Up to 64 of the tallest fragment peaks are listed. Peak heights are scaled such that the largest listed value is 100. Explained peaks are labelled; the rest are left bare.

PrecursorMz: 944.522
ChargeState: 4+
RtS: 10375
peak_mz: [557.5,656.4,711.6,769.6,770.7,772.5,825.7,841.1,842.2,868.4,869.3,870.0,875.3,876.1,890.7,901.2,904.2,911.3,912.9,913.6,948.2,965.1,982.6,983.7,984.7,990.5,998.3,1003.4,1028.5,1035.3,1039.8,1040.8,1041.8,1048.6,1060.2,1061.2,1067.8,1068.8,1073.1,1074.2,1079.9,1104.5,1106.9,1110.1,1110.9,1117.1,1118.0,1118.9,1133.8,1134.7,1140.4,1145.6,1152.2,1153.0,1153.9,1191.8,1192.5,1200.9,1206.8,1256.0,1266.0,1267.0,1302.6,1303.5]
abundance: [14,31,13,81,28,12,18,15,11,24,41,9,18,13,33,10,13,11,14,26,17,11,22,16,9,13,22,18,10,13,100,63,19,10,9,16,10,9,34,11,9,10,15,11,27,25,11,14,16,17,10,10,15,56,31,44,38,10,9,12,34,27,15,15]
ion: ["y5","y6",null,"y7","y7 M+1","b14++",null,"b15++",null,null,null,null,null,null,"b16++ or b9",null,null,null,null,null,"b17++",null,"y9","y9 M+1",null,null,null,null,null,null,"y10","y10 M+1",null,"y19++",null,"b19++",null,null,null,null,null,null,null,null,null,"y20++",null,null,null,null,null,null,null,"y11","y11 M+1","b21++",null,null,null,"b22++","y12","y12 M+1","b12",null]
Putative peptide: GTFAALSELHC[Carbamidomethyl]DKLHVDPENFKLLGNVLVVVLAR
ID confidence: strong
Not ruled out: n/a
Formula: C171H276N46O48S | Calculated mass: 3774.0291 Da | Backbone bonds with an ion: 13 of 33 | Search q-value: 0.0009 | From protein: Hemoglobin subunit beta (HBB, P02070) | Location: 82-115 | Organism: Bos taurus | Neutral mass: 3774.059 Da | Order not fixed by the main ion series: G1-D12, K13-L14, V16-D17, P18-E19, N20-F21, N26-V27, V30-R34

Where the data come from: The analysed material came from Bos taurus. Conditions of this sample: material: brain cortex; health: healthy; treatment: aged (16-24 years). Proteolysis: trypsin. Acquisition details: instrument LTQ Orbitrap, fragmentation CID. Fragment tolerance: 0.5 m/z.